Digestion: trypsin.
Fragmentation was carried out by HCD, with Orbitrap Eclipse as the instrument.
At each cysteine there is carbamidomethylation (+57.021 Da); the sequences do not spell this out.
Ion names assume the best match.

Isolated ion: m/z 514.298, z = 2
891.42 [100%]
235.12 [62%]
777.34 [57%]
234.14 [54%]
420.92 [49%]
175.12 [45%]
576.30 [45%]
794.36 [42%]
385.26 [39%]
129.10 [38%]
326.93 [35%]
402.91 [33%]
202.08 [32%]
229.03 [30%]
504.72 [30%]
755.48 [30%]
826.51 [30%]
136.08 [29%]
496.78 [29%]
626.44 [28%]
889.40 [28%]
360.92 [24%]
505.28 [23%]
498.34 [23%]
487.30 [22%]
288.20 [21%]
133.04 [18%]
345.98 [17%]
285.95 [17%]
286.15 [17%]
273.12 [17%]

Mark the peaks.
175.12 [y1]; 288.20 [y2]; 385.26 [y3]; 498.34 [y4]; 626.44 [y5]; 755.48 [y6]; 826.51 [y7]; 202.08 [b2]; 273.12 [b3]

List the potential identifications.
SNAEKLPLR
Estimated confidence: 99%

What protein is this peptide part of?
Unconventional myosin-IXa (MYO9A, B2RTY4), residues 918 to 926.